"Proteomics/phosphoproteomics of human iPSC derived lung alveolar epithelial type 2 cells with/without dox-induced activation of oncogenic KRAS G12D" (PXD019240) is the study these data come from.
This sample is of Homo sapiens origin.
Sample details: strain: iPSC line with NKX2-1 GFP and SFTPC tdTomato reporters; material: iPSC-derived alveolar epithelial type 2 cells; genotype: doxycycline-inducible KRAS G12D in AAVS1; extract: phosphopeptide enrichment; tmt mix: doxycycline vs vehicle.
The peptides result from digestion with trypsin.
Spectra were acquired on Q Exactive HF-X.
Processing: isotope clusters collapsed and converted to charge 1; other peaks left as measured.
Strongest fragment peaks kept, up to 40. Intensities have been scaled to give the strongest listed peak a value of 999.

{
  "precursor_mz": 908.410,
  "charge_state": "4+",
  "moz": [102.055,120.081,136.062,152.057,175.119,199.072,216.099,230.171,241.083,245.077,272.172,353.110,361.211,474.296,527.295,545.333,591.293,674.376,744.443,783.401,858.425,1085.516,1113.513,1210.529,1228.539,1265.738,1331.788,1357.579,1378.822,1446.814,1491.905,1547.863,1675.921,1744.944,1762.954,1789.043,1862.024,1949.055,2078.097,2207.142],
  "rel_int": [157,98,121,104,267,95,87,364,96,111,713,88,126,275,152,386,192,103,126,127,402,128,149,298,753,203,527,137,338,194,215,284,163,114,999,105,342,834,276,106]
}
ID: (tmt)-MLAES(ph)DES(ph)GDEESVSQTDK(tmt)TELQNTLR (confidence 95%)
Mods: a TMT 6/10/11-plex tag on the N-terminus, phosphorylation on S5, phosphorylation on S8 and a TMT 6/10/11-plex tag on K19 | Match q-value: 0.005 | Source protein: Oxysterol-binding protein 1 (OSBP, P22059) | Location: 186-212 | Organism: Homo sapiens | Stretches of unproven order: S5-D10, K19-E21, L22-L26
Interpreted peaks: imm E at 102.055, y1 at 175.119, int. SQ at 216.099, intact tag at 230.171, int. DE at 245.077, b1 at 361.211, b2 at 474.296, b3 at 545.333, b4 at 674.376, y6 at 744.443, b6-H3PO4 at 858.425, y9 at 1331.788, y10 at 1446.814, y11 at 1547.863, y12 at 1675.921, y13-H2O at 1744.944, y13 at 1762.954, y14 at 1862.024, y15 at 1949.055, y16 at 2078.097, y17 at 2207.142